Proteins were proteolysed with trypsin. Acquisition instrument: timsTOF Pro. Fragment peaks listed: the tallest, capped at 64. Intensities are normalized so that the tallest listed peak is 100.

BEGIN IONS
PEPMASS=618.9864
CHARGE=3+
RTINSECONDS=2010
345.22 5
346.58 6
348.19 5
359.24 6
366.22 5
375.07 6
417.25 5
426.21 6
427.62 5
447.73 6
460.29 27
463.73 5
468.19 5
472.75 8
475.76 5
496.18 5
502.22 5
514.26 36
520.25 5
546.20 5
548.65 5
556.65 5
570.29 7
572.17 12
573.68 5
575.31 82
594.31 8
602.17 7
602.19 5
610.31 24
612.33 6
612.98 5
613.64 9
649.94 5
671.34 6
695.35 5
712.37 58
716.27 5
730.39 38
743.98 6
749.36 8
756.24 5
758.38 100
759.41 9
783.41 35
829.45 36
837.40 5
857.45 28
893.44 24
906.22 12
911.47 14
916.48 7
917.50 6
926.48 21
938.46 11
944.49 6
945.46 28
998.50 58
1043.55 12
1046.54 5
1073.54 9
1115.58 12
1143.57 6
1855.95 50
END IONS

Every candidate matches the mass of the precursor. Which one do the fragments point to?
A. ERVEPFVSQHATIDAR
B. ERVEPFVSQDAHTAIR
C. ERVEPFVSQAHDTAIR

Selected: C, ERVEPFVSQAHDTAIR. How many b and y ions match? 10 for A, 11 for B and 14 for C.

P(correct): 99%
Ion assignments:
359.24  y3
447.73  y8-NH3++
460.29  y4
463.73  b8-H2O++
472.75  b8++
514.26  b4
575.31  y5
612.98  prec-H2O+++
671.34  y12++
695.35  y6-NH3
712.37  y6
730.39  a6
758.38  b6
783.41  y7
829.45  a7
857.45  b7
911.47  y8
916.48  a8
926.48  b8-H2O
944.49  b8
998.50  y9
1115.58  a10
1143.57  b10